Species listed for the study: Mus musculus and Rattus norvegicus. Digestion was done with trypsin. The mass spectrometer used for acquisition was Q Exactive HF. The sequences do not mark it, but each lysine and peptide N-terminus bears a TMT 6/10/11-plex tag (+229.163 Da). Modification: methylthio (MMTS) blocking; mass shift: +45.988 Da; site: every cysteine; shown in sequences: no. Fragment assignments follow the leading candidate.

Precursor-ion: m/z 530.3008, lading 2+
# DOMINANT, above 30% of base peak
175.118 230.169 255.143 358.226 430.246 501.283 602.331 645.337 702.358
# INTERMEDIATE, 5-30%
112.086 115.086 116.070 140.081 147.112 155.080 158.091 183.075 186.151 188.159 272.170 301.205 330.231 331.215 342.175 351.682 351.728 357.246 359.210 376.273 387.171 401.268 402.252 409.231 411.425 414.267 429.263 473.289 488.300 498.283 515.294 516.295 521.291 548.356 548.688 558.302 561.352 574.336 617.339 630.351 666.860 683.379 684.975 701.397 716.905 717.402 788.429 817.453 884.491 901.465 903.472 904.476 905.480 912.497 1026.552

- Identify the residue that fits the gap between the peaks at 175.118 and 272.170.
  The spacing comes out at 97.052. That corresponds to proline (P), residue mass 97.053.

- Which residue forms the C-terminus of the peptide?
  R (arginine).

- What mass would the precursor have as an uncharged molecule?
  It is 1058.587 Da, since (m/z − 1.00728) × 2 gives that value.

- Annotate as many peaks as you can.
  y1 175.12, y2 272.17, y6 630.35, b1 301.21, b2 430.25, b3 501.28, b4 602.33, b5 701.40, b6 788.43, y1-17 158.09, y2-17 255.14, y3-17 342.18, a2 402.25, a3 473.29, a4 574.34, p-18^2 521.29, immonium R-17 112.09, tag ion 230.17

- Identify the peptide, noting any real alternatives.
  {"AEATVSPR": "near certain, 99%"}